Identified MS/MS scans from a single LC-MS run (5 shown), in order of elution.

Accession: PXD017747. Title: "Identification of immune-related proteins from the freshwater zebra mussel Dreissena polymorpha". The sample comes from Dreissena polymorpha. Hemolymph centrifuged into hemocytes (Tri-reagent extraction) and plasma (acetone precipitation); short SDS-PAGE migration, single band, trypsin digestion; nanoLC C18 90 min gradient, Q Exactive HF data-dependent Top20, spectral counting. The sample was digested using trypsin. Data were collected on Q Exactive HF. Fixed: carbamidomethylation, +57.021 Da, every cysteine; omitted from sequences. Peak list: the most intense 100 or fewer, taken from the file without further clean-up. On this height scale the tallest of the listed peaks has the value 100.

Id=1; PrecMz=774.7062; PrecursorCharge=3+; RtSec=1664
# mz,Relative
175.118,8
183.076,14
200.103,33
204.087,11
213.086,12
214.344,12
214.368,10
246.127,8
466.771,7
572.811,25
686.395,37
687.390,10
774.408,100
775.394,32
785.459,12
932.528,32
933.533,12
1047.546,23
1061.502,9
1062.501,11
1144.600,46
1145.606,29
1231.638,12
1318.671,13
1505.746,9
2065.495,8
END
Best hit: AQGTESDKADSSPDFVSRPQAK via the M+1 peak
Conf.: 0.90
Close rivals: none close
Peak annotations:
183.08	b2-NH3
200.10	b2
213.09	int PD
466.77	y8²⁺
572.81	y10²⁺
686.40	y6
785.46	y7
932.53	y8
933.53	y8 M+1
1047.55	y9
1061.50	y20²⁺
1144.60	y10
1145.61	y10 M+1
1231.64	y11
1318.67	y12

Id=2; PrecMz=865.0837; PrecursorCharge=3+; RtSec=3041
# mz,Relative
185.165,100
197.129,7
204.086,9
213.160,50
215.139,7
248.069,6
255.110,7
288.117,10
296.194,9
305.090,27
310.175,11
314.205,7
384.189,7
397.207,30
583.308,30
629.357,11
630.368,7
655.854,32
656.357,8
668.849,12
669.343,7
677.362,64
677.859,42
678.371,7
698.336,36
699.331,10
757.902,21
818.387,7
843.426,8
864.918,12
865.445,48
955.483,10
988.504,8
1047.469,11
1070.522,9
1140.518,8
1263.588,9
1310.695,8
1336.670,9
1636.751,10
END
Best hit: VITADSGNTVGDLSGHNGTVN[Deamidated]SVSYK
Conf.: 0.90
Close rivals: none close
Peak annotations:
185.17	a2
197.13	int IT-H2O
213.16	b2
215.14	int IT
288.12	int TAD
296.19	b3-H2O
310.18	y2
314.21	b3
397.21	y3
583.31	y5
698.34	y6
818.39	y16²⁺
955.48	y9
1047.47	y21²⁺
1140.52	y23²⁺
1263.59	y12

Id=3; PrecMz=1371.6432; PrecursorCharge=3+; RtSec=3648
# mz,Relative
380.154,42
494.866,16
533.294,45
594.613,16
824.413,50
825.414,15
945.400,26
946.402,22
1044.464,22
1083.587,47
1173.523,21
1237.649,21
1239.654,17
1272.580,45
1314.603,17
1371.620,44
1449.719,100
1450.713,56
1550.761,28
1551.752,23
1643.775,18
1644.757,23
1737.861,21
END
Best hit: TFSGDSNVHVEVKQDGGGEHM[Oxidation]FSVTPDNSLVYQSADLK via the M+2 peak
Conf.: 0.85
Close rivals: none close
Peak annotations:
533.29	y5
824.41	y7
825.41	y7 M+1
945.40	b9
946.40	b9 M+1
1044.46	b10
1173.52	b11
1237.65	y11
1272.58	b12
1449.72	y13
1450.71	y13 M+1
1550.76	y14
1551.75	y14 M+1
1643.78	b15

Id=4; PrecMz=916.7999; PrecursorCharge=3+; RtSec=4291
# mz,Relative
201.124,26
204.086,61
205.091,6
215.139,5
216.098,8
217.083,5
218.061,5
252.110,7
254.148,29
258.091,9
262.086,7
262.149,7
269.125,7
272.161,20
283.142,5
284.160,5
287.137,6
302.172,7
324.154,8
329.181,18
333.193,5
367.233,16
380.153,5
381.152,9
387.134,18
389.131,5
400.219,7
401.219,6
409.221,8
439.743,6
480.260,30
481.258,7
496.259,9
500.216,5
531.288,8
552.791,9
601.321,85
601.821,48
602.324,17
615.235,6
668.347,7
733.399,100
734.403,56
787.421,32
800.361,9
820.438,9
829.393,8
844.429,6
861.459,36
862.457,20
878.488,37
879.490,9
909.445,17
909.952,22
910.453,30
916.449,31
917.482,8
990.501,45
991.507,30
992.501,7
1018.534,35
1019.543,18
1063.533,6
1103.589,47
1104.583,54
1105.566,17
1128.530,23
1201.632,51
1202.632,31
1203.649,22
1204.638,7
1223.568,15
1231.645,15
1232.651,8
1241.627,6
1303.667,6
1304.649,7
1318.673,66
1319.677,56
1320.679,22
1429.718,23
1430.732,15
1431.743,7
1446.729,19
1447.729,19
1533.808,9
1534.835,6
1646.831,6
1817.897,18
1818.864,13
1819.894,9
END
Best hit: ISEGQTVTLPCEIDGKPTPNIYWK via the M+2 peak
Conf.: 0.90
Close rivals: none close
Peak annotations:
201.12	b2
302.17	a3
333.19	y2
496.26	y3
820.44	y6
909.45	y15²⁺
909.95	y15²⁺ M+1
910.45	prec-NH3³⁺
1018.53	y8
1019.54	y8 M+1
1318.67	y11
1319.68	y11 M+1
1320.68	y11 M+2
1817.90	y15

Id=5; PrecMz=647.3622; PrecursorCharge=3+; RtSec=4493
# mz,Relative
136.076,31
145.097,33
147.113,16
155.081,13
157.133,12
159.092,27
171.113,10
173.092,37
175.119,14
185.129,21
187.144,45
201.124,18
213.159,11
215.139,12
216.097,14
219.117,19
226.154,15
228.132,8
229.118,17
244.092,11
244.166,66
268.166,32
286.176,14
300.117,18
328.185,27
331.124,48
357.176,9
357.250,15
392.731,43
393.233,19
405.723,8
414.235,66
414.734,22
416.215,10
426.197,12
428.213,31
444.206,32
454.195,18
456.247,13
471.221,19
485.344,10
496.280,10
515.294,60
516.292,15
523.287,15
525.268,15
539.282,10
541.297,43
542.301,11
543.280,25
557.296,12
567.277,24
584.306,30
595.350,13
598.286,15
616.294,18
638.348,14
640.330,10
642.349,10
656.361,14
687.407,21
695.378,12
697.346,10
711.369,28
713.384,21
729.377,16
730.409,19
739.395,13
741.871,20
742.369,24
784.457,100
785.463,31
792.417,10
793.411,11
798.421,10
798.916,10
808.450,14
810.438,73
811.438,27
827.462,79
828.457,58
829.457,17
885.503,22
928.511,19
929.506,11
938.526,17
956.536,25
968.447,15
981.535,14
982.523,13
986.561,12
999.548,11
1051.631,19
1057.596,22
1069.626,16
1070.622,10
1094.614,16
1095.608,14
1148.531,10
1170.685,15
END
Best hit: ATISQDLVLATPSDK[Carbamyl]LPK
Conf.: 0.90
Close rivals: none close
Peak annotations:
145.10	a2
147.11	y1
155.08	b2-H2O
173.09	b2
226.15	y2-H2O
244.17	y2
268.17	b3-H2O
286.18	b3
300.12	int PSD
328.19	int DLV
331.12	int SQD
357.18	int QDL
357.25	y3
405.72	y7-NH3²⁺
414.24	y7²⁺
414.73	y7²⁺ M+1
444.21	int ISQD
456.25	y8-NH3²⁺
471.22	int PSDK[Carbamyl]
584.31	int PSDK[Carbamyl]L
598.29	b6-H2O
616.29	b6
711.37	b7-H2O
713.38	y6-NH3
729.38	b7
730.41	y6
792.42	b15²⁺
810.44	b8-H2O
811.44	b8-H2O M+1
827.46	y7
928.51	y8
929.51	y8 M+1
981.54	y9-H2O
982.52	y9-NH3
999.55	y9
1094.61	y10-H2O
1095.61	y10-H2O M+1